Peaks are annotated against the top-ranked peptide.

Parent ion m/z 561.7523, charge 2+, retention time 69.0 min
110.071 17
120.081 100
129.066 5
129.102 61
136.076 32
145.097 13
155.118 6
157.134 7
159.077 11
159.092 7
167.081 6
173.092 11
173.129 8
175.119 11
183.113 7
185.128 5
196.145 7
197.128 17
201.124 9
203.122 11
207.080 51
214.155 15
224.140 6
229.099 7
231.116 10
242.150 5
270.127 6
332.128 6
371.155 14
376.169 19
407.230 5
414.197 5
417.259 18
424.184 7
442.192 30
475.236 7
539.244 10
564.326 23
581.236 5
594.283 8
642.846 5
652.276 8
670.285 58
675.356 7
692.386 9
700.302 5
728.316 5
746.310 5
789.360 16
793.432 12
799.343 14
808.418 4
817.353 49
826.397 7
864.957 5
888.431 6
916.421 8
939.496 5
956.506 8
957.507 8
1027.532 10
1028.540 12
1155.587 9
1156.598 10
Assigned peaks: y2 (207.080), b4 (371.155), b5 (442.192), b6 (539.244), b7 (670.285), b8 (817.353), b9 (916.421), b2-H2O (167.081), b5-H2O (424.184), b7-H2O (652.276), b8-H2O (799.343), a5 (414.197), a8 (789.360), a9 (888.431), PMF internal (376.169), PMFV internal (475.236), immonium F (120.081)
Call: PSADAPMFVMG - 0.99
Formula: C49H75N11O15S2 | Theoretical neutral mass: 1121.4886 Da | Error: +1.3 ppm | Explained intensity: 46% | Bonds covered: 6 of 10 | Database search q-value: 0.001 | Observed mass: 1121.490 Da | Residues whose order the peaks leave open: P1-D4, M10-G11
Probable second peptide in the scan: QLVTALCDIKQAYTQFGGKR/4 at m/z 560.80, with y1 (175.119), b2 (242.150), y4 (417.259), y5 (564.326), y6 (692.386), y7 (793.432), b9 (957.507), y9 (1027.532), y10 (1155.587)

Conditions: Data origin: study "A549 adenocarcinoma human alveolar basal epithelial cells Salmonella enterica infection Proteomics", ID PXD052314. The study covers Escherichia coli and Homo sapiens. Sample conditions: strain: A549; material: cells. Digestion protocol: none (no protease). Instrument: Orbitrap Exploris 480; fragmentation: HCD.